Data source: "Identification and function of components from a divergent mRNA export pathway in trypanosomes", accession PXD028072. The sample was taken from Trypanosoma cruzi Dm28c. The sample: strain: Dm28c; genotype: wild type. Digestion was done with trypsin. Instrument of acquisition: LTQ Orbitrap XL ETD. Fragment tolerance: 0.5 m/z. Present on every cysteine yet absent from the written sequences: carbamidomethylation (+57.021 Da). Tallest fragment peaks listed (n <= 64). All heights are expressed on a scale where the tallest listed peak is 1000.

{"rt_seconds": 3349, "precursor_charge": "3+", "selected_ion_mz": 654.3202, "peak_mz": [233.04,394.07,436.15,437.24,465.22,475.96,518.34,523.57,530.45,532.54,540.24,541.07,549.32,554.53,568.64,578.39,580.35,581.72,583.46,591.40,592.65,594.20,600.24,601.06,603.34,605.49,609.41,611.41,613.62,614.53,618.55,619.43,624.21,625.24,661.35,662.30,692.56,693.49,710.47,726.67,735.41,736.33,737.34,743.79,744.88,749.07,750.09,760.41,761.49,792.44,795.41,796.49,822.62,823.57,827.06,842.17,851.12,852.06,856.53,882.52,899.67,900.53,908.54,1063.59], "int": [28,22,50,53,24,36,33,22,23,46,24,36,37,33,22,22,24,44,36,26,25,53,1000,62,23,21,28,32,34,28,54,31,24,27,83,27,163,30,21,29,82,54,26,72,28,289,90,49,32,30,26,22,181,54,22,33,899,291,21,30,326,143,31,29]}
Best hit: YPGFLTRDEFVSLCEK
Confidence in the match: 99%
Runners-up: nothing close
Mods: only the fixed ones
Chemical formula: C89H133N21O27S
Theoretical neutral mass: 1959.9400 Da
Precursor mass error: -0.7 ppm
Backbone bonds with an ion: 10 of 15
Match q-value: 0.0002
Measured neutral mass: 1959.939 Da
Order taken from the database: T6-D8, V11-S12, C14-K16
Annotation: 436.15 (y3+) | 465.22 (b4+) | 475.96 (b8++) | 549.32 (y4+) | 578.39 (b5+) | 600.24 (y15+++) | 661.35 (b6-H2O+) | 662.30 (b6-H2O+ M+1) | 692.56 (y11++) | 735.41 (y6+) | 749.07 (y12++) | 822.62 (y13++) | 851.12 (y14++) | 882.52 (y7+) | 899.67 (y15++)